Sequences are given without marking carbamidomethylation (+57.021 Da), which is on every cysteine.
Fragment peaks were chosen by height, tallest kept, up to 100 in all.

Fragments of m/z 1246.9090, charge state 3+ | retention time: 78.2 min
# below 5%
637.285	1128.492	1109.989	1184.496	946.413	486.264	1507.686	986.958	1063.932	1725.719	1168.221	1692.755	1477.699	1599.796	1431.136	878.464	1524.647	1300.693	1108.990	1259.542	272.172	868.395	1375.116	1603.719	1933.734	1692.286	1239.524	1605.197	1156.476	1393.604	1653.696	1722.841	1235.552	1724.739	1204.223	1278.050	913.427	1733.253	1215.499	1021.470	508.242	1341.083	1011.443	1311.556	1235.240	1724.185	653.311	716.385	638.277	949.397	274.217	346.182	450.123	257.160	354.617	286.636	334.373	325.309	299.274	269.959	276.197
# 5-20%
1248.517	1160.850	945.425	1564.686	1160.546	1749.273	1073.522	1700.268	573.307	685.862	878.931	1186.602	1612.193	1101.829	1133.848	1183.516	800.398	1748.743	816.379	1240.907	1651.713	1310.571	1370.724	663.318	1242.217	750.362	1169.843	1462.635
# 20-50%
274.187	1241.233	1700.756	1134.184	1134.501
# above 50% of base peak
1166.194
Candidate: ELPPPSEEIKTGEDEDEEDNDALLKENESPDVR
Certainty: 90%
Alternatives: none
Theoretical neutral mass: 3737.6915 Da
Explained intensity: 57%
Cleavages seen: 16 of 32
Species: Homo sapiens
Measured neutral mass: 3737.705 Da
Order not shown by the fragments: E1-L2, P5-E7, E8-T11, G12-D14, E15-D16, E17-D19, N20-D21, A22-L23, N27-E28, P30-D31, V32-R33
Peak identities:
274.187 y2
486.264 y4
573.307 y5
816.379 y7
945.425 y8
1073.522 y9
1186.602 y10
1370.724 y12
685.862 y12^2
1599.796 y14
800.398 y14^2
986.958 y17^2
1108.990 y19^2
1259.542 y22^2
1651.713 y29^2
1700.268 y30^2
1133.848 y30^3
1166.194 y31^3
750.362 b7
1733.253 b31^2
257.160 y2-NH3
913.427 y16-H2O^2
1724.739 b31-NH3^2
1240.907 prec-H2O^3
1241.233 prec-NH3^3
508.242 internal PPPSE
637.285 internal PPPSEE
653.311 internal PPSEEI
1134.184 y30^3 13C
1700.756 y30^2 13C

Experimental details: The specimen is from Homo sapiens. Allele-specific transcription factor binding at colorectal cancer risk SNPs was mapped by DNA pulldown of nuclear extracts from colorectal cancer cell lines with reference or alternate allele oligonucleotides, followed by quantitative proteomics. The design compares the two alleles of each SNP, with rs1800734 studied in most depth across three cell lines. Sample details: strain: LoVo. Protease used: trypsin. Fragmented using HCD.